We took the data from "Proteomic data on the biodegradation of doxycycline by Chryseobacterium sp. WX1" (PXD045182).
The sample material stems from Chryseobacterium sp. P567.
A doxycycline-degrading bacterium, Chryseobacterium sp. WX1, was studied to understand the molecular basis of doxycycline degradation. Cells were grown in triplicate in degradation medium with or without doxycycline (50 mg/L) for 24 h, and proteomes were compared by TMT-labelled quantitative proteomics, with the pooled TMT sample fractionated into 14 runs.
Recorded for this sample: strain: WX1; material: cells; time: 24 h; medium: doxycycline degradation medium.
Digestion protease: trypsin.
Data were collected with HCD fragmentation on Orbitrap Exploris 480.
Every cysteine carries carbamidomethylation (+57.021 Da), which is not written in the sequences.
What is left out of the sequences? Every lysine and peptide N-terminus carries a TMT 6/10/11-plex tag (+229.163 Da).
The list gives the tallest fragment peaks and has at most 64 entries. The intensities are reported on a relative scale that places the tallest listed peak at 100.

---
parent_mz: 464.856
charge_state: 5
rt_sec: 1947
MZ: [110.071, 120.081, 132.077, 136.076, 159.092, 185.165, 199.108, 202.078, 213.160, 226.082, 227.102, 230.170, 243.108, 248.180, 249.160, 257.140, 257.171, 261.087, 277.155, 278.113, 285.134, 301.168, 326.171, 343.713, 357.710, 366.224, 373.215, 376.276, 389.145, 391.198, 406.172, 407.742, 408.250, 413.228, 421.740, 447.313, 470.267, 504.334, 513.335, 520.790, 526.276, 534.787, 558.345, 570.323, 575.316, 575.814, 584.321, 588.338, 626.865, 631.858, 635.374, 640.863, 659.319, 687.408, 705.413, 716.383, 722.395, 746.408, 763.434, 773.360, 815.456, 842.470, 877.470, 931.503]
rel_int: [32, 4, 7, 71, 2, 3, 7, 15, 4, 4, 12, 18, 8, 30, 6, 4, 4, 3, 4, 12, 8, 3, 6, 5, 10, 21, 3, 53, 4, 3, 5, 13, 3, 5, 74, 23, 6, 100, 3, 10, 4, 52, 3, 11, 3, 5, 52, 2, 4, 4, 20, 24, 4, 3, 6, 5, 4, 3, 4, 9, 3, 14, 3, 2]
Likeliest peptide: HFSLQPEVLYNQMGAK
Estimated confidence: secure, 99%
Close rivals: none in contention
Formula: C100[13C]8H168N24[15N]2O28S
Backbone bonds with an ion: 13 of 15
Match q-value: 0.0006
Protein: PorT family protein (EU348_10875, A0A411DMS7)
Location: 82-97
Stretches of unproven order: H1-S3
Annotated peaks:
110.071,immonium H
120.081,immonium F
136.076,immonium Y
185.165,int VL-28
199.108,int PE-28
213.160,int VL
227.102,int PE
230.170,tag ion
243.108,int NQ
249.160,int LY-28
277.155,int LY
278.113,int YN
301.168,b3^2+
326.171,int PEV
357.710,b4^2+
376.276,y1
391.198,int LYN
406.172,int YNQ
413.228,b5-17^2+
421.740,b5^2+
447.313,y2
470.267,b6^2+
504.334,y3
526.276,b7-17^2+
534.787,b7^2+
575.316,b8-18^2+
575.814,b8-18^2+ iso1
584.321,b8^2+
631.858,b9-18^2+
635.374,y4
640.863,b9^2+
722.395,b10^2+
746.408,y5-17
763.434,y5
842.470,b5
877.470,y6